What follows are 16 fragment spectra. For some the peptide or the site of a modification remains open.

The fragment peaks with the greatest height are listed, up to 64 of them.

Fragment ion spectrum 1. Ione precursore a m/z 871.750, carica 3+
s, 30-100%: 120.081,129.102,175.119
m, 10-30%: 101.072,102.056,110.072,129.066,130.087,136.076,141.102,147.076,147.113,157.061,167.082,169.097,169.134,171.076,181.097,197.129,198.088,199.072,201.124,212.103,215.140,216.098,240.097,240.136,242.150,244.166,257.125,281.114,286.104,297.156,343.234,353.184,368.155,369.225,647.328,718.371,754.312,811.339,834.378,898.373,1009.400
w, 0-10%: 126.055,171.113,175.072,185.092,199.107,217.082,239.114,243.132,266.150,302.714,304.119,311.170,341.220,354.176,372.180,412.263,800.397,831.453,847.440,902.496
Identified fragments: {"y1": 147.113, "y3": 343.234, "y6": 754.312, "y7": 811.339, "y8": 898.373, "b2": 175.072, "b3": 304.119, "y1-H2O": 129.102, "y1-NH3": 130.087, "y4-H3PO4": 412.263, "y8-H3PO4": 800.397, "y8-CH4SO": 834.378, "y9-NH3": 1009.400, "b2-H2O": 157.061, "b3-H2O": 286.104, "a2": 147.076, "immonium Q": 101.072, "immonium E": 102.056}
Possible identities:
#1 SSESTLEELQQQLLQSGPM(+15.99)S(+79.97)PVK via the M+1 peak, strong, 85%
#2 another sequence or form, very weak, 15%
Share of listed intensity explained: 29%
Bond coverage: 7 of 22
From protein: SH3 domain-containing protein (NCU10905, A7UWG5)
Observed mass: 2612.228 Da (M+1 peak)
Order not shown by the fragments: S4-Q15, P18-S20, P21-V22

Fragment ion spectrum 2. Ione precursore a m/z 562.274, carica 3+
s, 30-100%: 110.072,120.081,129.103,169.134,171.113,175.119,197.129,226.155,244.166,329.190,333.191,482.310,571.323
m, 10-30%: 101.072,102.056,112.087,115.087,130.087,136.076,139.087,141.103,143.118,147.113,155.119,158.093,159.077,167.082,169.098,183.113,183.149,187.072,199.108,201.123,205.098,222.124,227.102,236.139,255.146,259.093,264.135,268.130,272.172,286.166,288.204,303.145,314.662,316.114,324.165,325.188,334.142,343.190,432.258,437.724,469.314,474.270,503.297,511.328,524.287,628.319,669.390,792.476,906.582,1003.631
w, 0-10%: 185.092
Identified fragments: {"y1": 175.119, "y2": 288.204, "y4": 474.270, "y5": 571.323, "y5 2+": 286.166, "b3": 324.165, "b5": 524.287, "y1-NH3": 158.093, "b2-H2O": 169.098, "immonium E": 102.056, "immonium H": 110.072, "immonium R-NH3": 112.087}
Possible identities:
#1 VSHLSPDS(+79.97)PLPGEIR via the M+1 peak, moderate, 75%
#2 another sequence or form, very weak, 25%
Observed mass: 1683.800 Da (M+1 peak)

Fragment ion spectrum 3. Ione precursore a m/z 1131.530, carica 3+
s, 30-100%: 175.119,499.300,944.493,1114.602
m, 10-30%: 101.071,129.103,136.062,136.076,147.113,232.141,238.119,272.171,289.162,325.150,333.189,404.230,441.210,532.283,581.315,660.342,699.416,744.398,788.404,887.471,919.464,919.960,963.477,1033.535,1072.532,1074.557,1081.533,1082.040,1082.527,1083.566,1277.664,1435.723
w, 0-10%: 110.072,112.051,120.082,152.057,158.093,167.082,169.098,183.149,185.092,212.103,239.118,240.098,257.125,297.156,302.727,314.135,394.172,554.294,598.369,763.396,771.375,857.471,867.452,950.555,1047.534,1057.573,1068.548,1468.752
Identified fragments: {"y1": 175.119, "y2": 232.141, "y3": 333.189, "y4": 404.230, "y5": 532.283, "y6": 660.342, "y7": 788.404, "y8": 887.471, "y9": 944.493, "y10": 1057.573, "y11": 1114.602, "y12": 1277.664, "y14": 1435.723, "y17 2+": 919.960, "y1-NH3": 158.093, "y7-NH3": 771.375, "immonium Q": 101.071, "immonium F": 120.082, "immonium Y": 136.076}
Possible identities:
#1 GNNGLTAAAS(+79.97)PTTQSTQQFSAYGLGVQQQATGR via the M+2 peak, weak, 45%
#2 GNNGLT(+79.97)AAASPTTQSTQQFSAYGLGVQQQATGR via the M+2 peak, very weak, 35%
#3 another sequence or form, very weak, 20%
Too few site-determining ions to place the modification firmly.
Observed mass: 3391.568 Da (M+2 peak)

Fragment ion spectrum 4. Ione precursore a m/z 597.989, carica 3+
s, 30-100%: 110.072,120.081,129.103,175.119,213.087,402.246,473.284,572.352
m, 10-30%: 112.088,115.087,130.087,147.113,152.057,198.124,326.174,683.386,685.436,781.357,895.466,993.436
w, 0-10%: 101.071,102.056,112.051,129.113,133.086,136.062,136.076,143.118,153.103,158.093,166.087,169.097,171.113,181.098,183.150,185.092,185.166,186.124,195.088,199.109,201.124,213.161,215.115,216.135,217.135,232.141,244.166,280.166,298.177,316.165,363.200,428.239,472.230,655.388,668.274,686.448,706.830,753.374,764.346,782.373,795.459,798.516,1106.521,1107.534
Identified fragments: {"y1": 175.119, "y2": 232.141, "y4": 402.246, "y5": 473.284, "y6": 572.352, "y7": 685.436, "y8": 798.516, "b3 2+": 166.087, "b6": 668.274, "b7": 781.357, "b9": 993.436, "b10": 1106.521, "y1-NH3": 158.093, "y2-NH3": 215.115, "b7-H3PO4": 683.386, "b9-H3PO4": 895.466, "immonium R-NH3": 112.088, "immonium R": 129.113, "b10 iso1": 1107.534}
Possible identities:
#1 SRSLS(+79.97)GLPDILVAGIGR via the M+1 peak, weak, 40%
#2 SRS(+79.97)LSGLPDILVAGIGR via the M+1 peak, very weak, 30%
#3 S(+79.97)RSLSGLPDILVAGIGR via the M+1 peak, very weak, 25%
Too few site-determining ions to place the modification firmly.
From protein: Uncharacterized protein (NCU07398, Q7S1L6)
Observed mass: 1790.945 Da (M+1 peak)

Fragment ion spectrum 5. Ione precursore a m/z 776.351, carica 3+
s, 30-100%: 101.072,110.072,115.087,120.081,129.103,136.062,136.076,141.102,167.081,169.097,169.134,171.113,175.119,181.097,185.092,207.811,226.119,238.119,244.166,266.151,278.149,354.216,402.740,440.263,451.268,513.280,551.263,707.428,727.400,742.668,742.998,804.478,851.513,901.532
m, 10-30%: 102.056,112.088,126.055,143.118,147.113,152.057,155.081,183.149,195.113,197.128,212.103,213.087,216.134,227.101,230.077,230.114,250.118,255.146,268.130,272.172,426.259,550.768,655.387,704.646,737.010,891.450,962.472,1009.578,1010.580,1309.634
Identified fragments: {"y1": 175.119, "y2": 272.172, "y6": 707.428, "y6 2+": 354.216, "y7": 804.478, "y7 2+": 402.740, "y8": 901.532, "y8 2+": 451.268, "y2-NH3": 255.146, "b4-H3PO4 2+": 213.087, "b9-H3PO4": 962.472, "immonium Q": 101.072, "immonium H": 110.072, "immonium R-NH3": 112.088}
Possible identities:
#1 S(+79.97)SHMSSHILPS(+79.97)TPPPPQLPR via the M+1 peak, very weak, 20%
#2 S(+79.97)SHMSSHILPST(+79.97)PPPPQLPR via the M+1 peak, very weak, 20%
#3 S(+79.97)SHMS(+79.97)SHILPSTPPPPQLPR via the M+1 peak, very weak, 10%
#4 S(+79.97)SHMSS(+79.97)HILPSTPPPPQLPR via the M+1 peak, very weak, 5%
#5 another sequence or form, weak, 45%
Too few site-determining ions to place the modification firmly.
Observed mass: 2326.031 Da (M+1 peak)

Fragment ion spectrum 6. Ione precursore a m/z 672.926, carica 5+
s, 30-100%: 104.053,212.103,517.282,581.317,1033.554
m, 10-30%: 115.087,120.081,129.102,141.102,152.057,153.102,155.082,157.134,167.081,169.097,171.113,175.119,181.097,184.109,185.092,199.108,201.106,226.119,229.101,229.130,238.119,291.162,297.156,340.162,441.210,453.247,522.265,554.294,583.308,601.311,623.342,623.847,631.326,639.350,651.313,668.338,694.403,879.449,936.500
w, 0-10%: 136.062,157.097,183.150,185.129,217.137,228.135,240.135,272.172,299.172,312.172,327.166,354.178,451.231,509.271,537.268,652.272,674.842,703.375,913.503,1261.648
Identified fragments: {"y1": 175.119, "y5": 581.317, "y5 2+": 291.162, "y6": 694.403, "y9": 936.500, "y10": 1033.554, "y10 2+": 517.282, "y12": 1261.648, "y12 2+": 631.326, "y13 2+": 674.842, "b6": 652.272, "b4-H3PO4": 327.166, "b5-H3PO4": 441.210, "b6-H3PO4": 554.294, "b7-H3PO4": 668.338, "internal PA-CO": 141.102, "internal GP": 155.082, "internal SP-CO": 157.097, "internal IA-CO": 157.134, "internal SP-H2O": 167.081, "internal PA": 169.097, "internal PT-CO": 171.113, "internal PT-H2O": 181.097, "internal NP-CO": 184.109, "internal SP": 185.092, "internal IA": 185.129, "internal PT": 199.108, "internal PM-CO": 201.106, "internal NP": 212.103, "internal PAG": 226.119, "internal LN": 228.135, "internal PM": 229.101, "internal AAP": 240.135, "internal PGAA": 297.156, "internal GQL": 299.172, "internal NPAG": 340.162, "internal PAGPGA": 451.231, "internal PGGQL": 453.247, "immonium M": 104.053}
Possible identities:
#1 S(+79.97)GSLNINPNPAGPGAAPTMIASPMPGGQLPATHR via the M+1 peak, weak, 50%
#2 SGS(+79.97)LNINPNPAGPGAAPTMIASPMPGGQLPATHR via the M+1 peak, weak, 40%
Too few site-determining ions to place the modification firmly.
From protein: Spindle poison sensitivity protein Scp3 (NCU05007, Q7RWD0)
Observed mass: 3359.594 Da (M+1 peak)

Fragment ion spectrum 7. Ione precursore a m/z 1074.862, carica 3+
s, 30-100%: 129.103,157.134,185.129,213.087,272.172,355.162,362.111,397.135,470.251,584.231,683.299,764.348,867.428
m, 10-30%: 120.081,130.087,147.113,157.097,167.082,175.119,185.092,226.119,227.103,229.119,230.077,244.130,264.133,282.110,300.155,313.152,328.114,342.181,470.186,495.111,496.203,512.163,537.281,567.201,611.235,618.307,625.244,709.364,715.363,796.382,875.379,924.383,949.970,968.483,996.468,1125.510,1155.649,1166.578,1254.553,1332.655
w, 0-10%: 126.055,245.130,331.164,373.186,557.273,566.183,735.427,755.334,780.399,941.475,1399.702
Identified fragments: {"y1": 175.119, "y4": 537.281, "y6": 709.364, "y7": 780.399, "y8": 867.428, "y9": 968.483, "y11": 1166.578, "y14 2+": 764.348, "b2": 157.097, "y12-H3PO4 2+": 618.307, "y13-H3PO4": 1332.655, "y14-H3PO4 2+": 715.363, "y14-H2O 2+": 755.334, "y18-H3PO4 2+": 949.970, "a2": 129.103, "internal ATA-H2O": 226.119, "internal ATA": 244.130, "internal PTT": 300.155, "internal SATA": 331.164, "internal PPF": 342.181, "internal PPS(+79.97)": 362.111, "internal PFQ": 373.186, "immonium F": 120.081}
Possible identities:
#1 GVGIQQGLPSSISPPFQPPS(+79.97)PTTSATASFQR via the M+2 peak, strong, 90%
Share of listed intensity explained: 36%
Bond coverage: 9 of 30
From protein: C2H2-type domain-containing protein (NCU00694, Q7SHW0)
Observed mass: 3221.564 Da (M+2 peak)
Order not shown by the fragments: G1-V2, G3-Q17, P18-S20, P21-T22, T26-A27, S28-Q30

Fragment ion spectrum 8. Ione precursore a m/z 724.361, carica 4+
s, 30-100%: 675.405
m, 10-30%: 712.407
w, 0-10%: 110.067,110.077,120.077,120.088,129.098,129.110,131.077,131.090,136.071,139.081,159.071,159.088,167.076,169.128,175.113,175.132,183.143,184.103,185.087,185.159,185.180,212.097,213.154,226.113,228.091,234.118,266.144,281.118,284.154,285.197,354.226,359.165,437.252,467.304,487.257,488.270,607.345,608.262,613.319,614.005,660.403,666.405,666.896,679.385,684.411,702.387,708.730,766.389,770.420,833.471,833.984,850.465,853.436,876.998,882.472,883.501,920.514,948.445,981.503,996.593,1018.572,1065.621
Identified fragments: {"y3": 437.252, "y10 2+": 607.345, "y12 2+": 712.407, "y14 2+": 833.471, "y15 2+": 876.998, "y16 2+": 920.514, "y16 3+": 614.005, "y18 2+": 1018.572, "y18 3+": 679.385}
Possible identities:
#1 SAS(+79.97)PNFSSPVSSNKPLPLPRPTDVYR via the M+1 peak, weak, 40%
#2 SASPNFSS(+79.97)PVSSNKPLPLPRPTDVYR via the M+1 peak, very weak, 30%
#3 S(+79.97)ASPNFSSPVSSNKPLPLPRPTDVYR via the M+1 peak, very weak, 15%
#4 SASPNFS(+79.97)SPVSSNKPLPLPRPTDVYR via the M+1 peak, very weak, 10%
Too few site-determining ions to place the modification firmly.
From protein: Uncharacterized protein (NCU01908, Q7SH98)
Observed mass: 2893.415 Da (M+1 peak)

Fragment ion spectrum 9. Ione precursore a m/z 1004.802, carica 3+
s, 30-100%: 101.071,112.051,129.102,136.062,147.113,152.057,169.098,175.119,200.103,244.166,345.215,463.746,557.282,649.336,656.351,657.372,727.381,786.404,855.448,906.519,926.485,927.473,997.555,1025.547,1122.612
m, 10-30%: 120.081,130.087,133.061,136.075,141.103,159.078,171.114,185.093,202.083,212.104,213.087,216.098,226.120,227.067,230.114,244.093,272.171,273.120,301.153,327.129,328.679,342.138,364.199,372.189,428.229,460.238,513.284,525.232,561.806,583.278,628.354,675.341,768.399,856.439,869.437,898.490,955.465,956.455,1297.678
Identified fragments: {"y1": 147.113, "y2": 244.166, "y3": 345.215, "y4": 460.238, "y7": 786.404, "b5": 557.282, "b6": 656.351, "b6 2+": 328.679, "b7": 727.381, "b7 2+": 364.199, "b8": 855.448, "b8 2+": 428.229, "b9": 926.485, "b9 2+": 463.746, "b10": 1025.547, "b10 2+": 513.284, "b13": 1297.678, "b13 2+": 649.336, "y1-H2O": 129.102, "y1-NH3": 130.087, "y7-H2O": 768.399, "y8-H3PO4": 869.437, "a6": 628.354, "a9": 898.490, "a10": 997.555, "internal SA": 159.078, "internal VA": 171.114, "internal AQ": 200.103, "internal NS": 202.083, "internal QT-H2O": 212.104, "internal TN": 216.098, "internal QT": 230.114, "internal QD": 244.093, "internal NSA": 273.120, "internal VSN": 301.153, "internal AVSN": 372.189, "immonium Q": 101.071}
Possible identities:
#1 RNSAQVAQAVSNASAAQTNSST(+79.97)PTQDTPK via the M+2 peak, moderate, 70%
#2 RNSAQVAQAVSNASAAQTNS(+79.97)STPTQDTPK via the M+2 peak, very weak, 10%
#3 RNSAQVAQAVSNASAAQTNSS(+79.97)TPTQDTPK via the M+2 peak, very weak, 5%
#4 another sequence or form, very weak, 15%
Too few site-determining ions to place the modification firmly.
From protein: SNF2-family ATP dependent chromatin remodeling factor snf21 (crf3-1, Q7RYI6)
Observed mass: 3011.384 Da (M+2 peak)

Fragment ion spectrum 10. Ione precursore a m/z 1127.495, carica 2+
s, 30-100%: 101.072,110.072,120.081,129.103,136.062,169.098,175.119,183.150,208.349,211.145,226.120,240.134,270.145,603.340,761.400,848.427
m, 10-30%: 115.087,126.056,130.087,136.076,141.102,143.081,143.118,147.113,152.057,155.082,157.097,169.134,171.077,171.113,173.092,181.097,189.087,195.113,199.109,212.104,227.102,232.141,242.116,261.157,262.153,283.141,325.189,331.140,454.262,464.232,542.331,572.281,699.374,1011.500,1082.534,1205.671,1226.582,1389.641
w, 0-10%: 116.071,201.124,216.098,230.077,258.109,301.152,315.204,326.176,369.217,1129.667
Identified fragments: {"y1": 175.119, "y2": 262.153, "y4": 464.232, "y7": 761.400, "y8": 848.427, "y9": 1011.500, "y10": 1082.534, "y12": 1226.582, "y13": 1389.641, "b2": 189.087, "b2-H2O": 171.077, "b3-H2O": 270.145, "internal GSA": 216.098, "internal PSIA": 369.217, "immonium F": 120.081, "immonium Y": 136.076}
Possible identities:
#1 TSVFGGS(+79.97)FYGSAYSPSIAMSR via the M+2 peak, moderate, 80%
#2 TS(+79.97)VFGGSFYGSAYSPSIAMSR via the M+2 peak, very weak, 10%
Too few site-determining ions to place the modification firmly.
From protein: Btz domain-containing protein (NCU04270, Q7RVU7)
Observed mass: 2252.975 Da (M+2 peak)

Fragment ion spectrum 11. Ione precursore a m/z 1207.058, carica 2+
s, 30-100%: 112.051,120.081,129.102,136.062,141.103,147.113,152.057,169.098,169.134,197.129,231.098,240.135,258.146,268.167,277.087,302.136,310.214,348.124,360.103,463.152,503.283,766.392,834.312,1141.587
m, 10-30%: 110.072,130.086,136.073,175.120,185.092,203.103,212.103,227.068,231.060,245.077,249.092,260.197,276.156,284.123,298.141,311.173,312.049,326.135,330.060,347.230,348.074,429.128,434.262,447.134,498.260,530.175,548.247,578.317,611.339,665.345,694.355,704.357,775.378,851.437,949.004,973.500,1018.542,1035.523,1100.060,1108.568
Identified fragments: {"y1": 147.113, "y2": 260.197, "y3": 347.230, "y4": 434.262, "y6": 578.317, "y7": 665.345, "y8": 766.392, "b2": 231.098, "b3": 302.136, "b5": 498.260, "b6": 611.339, "y1-H2O": 129.102, "y1-NH3": 130.086, "y5-H2O": 503.283, "y11-H3PO4": 1035.523, "b3-H2O": 284.123, "a2": 203.103, "internal APV": 268.167, "internal EAP": 298.141, "internal PVL": 310.214}
Possible identities:
#1 TEAPVLSASQS(+79.97)KS(+79.97)SLTSGSSSIK via the M+1 peak, very weak, 25%
#2 TEAPVLSAS(+79.97)QSKS(+79.97)SLTSGSSSIK via the M+1 peak, very weak, 20%
#3 TEAPVLSASQS(+79.97)KSS(+79.97)LTSGSSSIK via the M+1 peak, very weak, 15%
#4 TEAPVLS(+79.97)ASQSKS(+79.97)SLTSGSSSIK via the M+1 peak, very weak, 15%
#5 another sequence or form, very weak, 25%
Too few site-determining ions to place the modification firmly.
Observed mass: 2412.101 Da (M+1 peak)

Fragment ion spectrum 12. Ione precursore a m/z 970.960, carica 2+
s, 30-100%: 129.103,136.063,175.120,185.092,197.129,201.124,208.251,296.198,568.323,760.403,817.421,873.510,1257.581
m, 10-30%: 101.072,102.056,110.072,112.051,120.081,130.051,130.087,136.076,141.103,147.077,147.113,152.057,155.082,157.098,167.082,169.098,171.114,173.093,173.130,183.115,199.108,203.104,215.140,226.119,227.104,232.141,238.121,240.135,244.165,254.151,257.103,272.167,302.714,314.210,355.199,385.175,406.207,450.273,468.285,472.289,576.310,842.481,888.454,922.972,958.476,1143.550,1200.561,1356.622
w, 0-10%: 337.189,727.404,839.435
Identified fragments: {"y1": 175.120, "y2": 232.141, "y4": 406.207, "y6": 576.310, "y8": 760.403, "y9": 817.421, "y10": 888.454, "b2": 215.140, "b3": 314.210, "y13-H3PO4": 1143.550, "y14-H3PO4": 1200.561, "y15-H3PO4": 1257.581, "b2-H2O": 197.129, "b3-H2O": 296.198, "b5-H2O": 468.285, "internal AGP": 226.119, "internal PSGL": 355.199, "immonium E": 102.056}
Possible identities:
#1 LTVATVGGGS(+79.97)EAGPSGLSSGR via the M+1 peak, very strong, 99%
Share of listed intensity explained: 34%
Bond coverage: 9 of 20
From protein: Glycosyltransferase family 4 protein (NCU05132, Q1K5A5)
Observed mass: 1939.905 Da (M+1 peak)
Order not shown by the fragments: L1-T2, A4-E11, P14-S15, G16-L17

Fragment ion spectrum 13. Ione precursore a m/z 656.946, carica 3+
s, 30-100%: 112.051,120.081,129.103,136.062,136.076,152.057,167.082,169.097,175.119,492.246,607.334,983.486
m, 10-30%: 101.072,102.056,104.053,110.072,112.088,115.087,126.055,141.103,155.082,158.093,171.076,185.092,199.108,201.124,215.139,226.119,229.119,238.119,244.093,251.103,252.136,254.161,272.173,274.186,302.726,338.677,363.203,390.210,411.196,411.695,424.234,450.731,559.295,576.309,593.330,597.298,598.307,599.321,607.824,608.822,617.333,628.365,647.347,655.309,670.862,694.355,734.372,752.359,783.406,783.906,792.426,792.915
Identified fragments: {"y1": 175.119, "y4": 390.210, "y6": 576.309, "y7": 647.347, "y8": 734.372, "b2": 229.119, "y1-NH3": 158.093, "y10-H3PO4 2+": 450.731, "a2": 201.124, "immonium Q": 101.072, "immonium M": 104.053, "immonium R-NH3": 112.088, "immonium Y": 136.076}
Possible identities:
#1 IDQSYMMTS(+79.97)PSASVAGSR via the M+1 peak, weak, 45%
#2 another sequence or form, weak, 55%
Observed mass: 1967.816 Da (M+1 peak)

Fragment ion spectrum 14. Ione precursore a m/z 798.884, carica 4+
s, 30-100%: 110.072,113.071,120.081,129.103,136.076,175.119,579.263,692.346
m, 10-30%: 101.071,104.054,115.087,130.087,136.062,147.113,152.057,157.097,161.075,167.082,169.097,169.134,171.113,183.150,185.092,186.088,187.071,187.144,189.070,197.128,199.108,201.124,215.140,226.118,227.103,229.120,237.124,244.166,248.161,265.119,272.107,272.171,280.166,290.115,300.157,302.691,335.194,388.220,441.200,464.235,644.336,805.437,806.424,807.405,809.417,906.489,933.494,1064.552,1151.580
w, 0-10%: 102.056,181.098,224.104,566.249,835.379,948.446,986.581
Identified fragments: {"y1": 147.113, "y2": 248.161, "y3": 335.194, "y4": 464.235, "y5": 579.263, "y6": 692.346, "y7": 805.437, "y8": 906.489, "y10": 1064.552, "y11": 1151.580, "b2": 189.070, "b3": 290.115, "y1-H2O": 129.103, "y1-NH3": 130.087, "y4-NH3 2+": 224.104, "b3-H2O": 272.107, "b8-H2O": 835.379, "b9-H2O": 948.446, "a2": 161.075, "internal IDA": 300.157, "immonium Q": 101.071, "immonium E": 102.056, "immonium M": 104.054, "immonium Y": 136.076}
Possible identities:
#1 GMTYTIDALLGQNS(+79.97)PTPSISGTTLLDESTK via the M+1 peak, very weak, 30%
#2 GMTYT(+79.97)IDALLGQNSPTPSISGTTLLDESTK via the M+1 peak, very weak, 25%
#3 GMTYTIDALLGQNSPT(+79.97)PSISGTTLLDESTK via the M+1 peak, very weak, 15%
#4 GMT(+79.97)YTIDALLGQNSPTPSISGTTLLDESTK via the M+1 peak, very weak, 5%
#5 another sequence or form, very weak, 25%
Too few site-determining ions to place the modification firmly.
From protein: Phosphatidylserine decarboxylase proenzyme 1, mitochondrial (PSD1, Q1K800)
Observed mass: 3191.507 Da (M+1 peak)

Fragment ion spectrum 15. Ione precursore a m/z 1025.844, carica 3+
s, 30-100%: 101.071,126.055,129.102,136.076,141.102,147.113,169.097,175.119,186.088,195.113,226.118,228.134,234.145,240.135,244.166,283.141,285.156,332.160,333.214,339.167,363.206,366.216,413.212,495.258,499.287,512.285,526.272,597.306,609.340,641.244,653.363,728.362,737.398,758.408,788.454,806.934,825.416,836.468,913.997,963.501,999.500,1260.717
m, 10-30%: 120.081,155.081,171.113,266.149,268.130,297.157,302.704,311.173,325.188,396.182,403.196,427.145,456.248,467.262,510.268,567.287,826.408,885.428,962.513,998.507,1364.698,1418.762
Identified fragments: {"y1": 147.113, "y2": 234.145, "y3": 333.214, "y8": 788.454, "y14": 1418.762, "y15 2+": 758.408, "y16 2+": 806.934, "y1-H2O": 129.102, "b4-H3PO4": 366.216, "b10-H3PO4": 962.513, "b14-H3PO4": 1364.698, "internal APA": 240.135, "internal PAP": 266.149, "internal PAY": 332.160, "internal PAPP": 363.206, "internal PAYA": 403.196, "internal PTSAV": 456.248, "internal PPPAYA": 597.306, "immonium Y": 136.076}
Possible identities:
#1 KS(+79.97)PAPPPAYAPAYAPPPAYEAVPTSAVVSK via the M+1 peak, strong, 90%
Share of listed intensity explained: 35%
Bond coverage: 7 of 29
From protein: dolichyl-phosphate-mannose--protein mannosyltransferase (NCU01912, V5IRE4)
Observed mass: 3074.510 Da (M+1 peak)
Order not shown by the fragments: K1-A14, P17-V22, P23-V27

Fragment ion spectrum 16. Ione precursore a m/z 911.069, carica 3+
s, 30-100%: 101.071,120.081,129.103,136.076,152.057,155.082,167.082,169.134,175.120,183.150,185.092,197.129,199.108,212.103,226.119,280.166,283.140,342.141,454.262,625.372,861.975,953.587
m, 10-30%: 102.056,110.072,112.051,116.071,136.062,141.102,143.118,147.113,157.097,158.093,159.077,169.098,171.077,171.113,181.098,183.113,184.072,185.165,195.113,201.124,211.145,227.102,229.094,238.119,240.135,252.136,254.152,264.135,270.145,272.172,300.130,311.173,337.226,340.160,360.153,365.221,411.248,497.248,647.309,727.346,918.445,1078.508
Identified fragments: {"y1": 147.113, "y1-H2O": 129.103, "immonium Q": 101.071, "immonium E": 102.056}
Possible identities:
#1 TN(+0.98)GDSTES(+79.97)SSLPSLEDEGEIGQLRK via the M+1 peak, weak, 40%
#2 GGGGGGGGNGS(+79.97)ASQGGSVTTANGAEKKETAK via the M+2 peak, very weak, 5%
#3 another sequence or form, weak, 55%
Observed mass: 2730.185 Da (M+1 peak)

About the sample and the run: The sample originates from Neurospora crassa. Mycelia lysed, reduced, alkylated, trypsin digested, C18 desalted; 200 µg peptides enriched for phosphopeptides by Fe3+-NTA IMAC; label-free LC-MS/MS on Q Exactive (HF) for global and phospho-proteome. The protease here was trypsin.